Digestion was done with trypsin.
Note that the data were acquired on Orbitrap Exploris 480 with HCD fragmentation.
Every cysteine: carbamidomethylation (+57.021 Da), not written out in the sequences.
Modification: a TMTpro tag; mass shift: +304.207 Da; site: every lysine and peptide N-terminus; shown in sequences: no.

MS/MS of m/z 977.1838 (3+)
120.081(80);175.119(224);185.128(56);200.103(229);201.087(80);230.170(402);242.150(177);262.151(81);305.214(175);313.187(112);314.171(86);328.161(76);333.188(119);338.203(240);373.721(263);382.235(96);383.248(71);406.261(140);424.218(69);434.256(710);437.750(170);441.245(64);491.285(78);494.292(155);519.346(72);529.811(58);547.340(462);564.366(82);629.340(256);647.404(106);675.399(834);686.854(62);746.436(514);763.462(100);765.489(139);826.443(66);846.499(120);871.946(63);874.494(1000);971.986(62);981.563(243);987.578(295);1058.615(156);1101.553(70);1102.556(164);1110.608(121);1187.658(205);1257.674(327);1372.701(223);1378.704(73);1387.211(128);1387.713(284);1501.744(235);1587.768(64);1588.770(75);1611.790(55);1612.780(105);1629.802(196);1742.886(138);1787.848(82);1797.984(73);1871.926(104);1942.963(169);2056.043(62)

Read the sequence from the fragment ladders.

Charge 3+ and m/z 977.1838 put the neutral mass of the precursor at 2928.530 Da.

Start at 19.018 (water plus a proton) and follow the y series from the C-terminus:
y1 175.119: +156.101 = R
y2 262.151: +87.032 = S
y3 333.188: +71.037 = A
y4 765.489: +432.301 = K(+304.21)
y6 981.563: +216.074 = maybe D + T, or E + S; order not shown
y7 1110.608: +129.045 = E
y8 1257.674: +147.066 = F
y9 1372.701: +115.027 = D
y10 1501.744: +129.043 = E
y11 1629.802: +128.058 = Q
y12 1742.886: +113.084 = L/I
y13 1871.926: +129.040 = E
y14 1942.963: +71.037 = A
y15 2056.043: +113.080 = L/I
Taking the last y ion from MH+ leaves 873.49 = a stretch of undetermined residues

b fragments, read from the N-terminus, starting with one proton (1.007):
b1 434.256: +433.249 = E with the terminal +304.21
b2 547.340: +113.084 = L/I
b3 675.399: +128.059 = Q
b4 746.436: +71.037 = A
b5 874.494: +128.058 = Q
b6 987.578: +113.084 = L/I
b7 1058.615: +71.037 = A
b8 1187.658: +129.043 = E

Together the steps give ELQAQLAELQEDFE[216.074 Da]KASR, with each open stretch written as its mass. Each L may be isoleucine.

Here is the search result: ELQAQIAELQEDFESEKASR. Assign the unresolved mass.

SE weighs 216.075, for the gap of 216.074.
Total: 2928.533 Da calculated, 2928.530 Da from the precursor.

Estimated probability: 99%
Labelled peaks: y1+ +R = 175.12; y2+ +S = 262.15; y3+ +A = 333.19; y4+ +K = 765.49; y4++ = 383.25; y6+ +SE = 981.56; y6++ = 491.29; y7+ +E = 1110.61; y8+ +F = 1257.67; y8++ = 629.34; y9+ +D = 1372.70; y9++ = 686.85; y10+ +E = 1501.74; y11+ +Q = 1629.80; y12+ +L = 1742.89; y12++ = 871.95; y13+ +E = 1871.93; y14+ +A = 1942.96; y14++ = 971.99; y15+ +I = 2056.04; b1+ +E = 434.26; b2+ +L = 547.34; b3+ +Q = 675.40; b4+ +A = 746.44; b5+ +Q = 874.49; b6+ +I = 987.58; b7+ +A = 1058.62; b8+ +E = 1187.66; y11-H2O+ = 1611.79; y11-NH3+ = 1612.78; a1+ = 406.26; a2+ = 519.35; a3+ = 647.40; a5+ = 846.50; internal IA = 185.13; internal QA = 200.10; internal AE = 201.09; internal LQ = 242.15; internal LQA = 313.19; internal IAE = 314.17; internal QAQ = 328.16; internal LQAQ = 441.25; imm. F = 120.08; cleaved tag = 305.21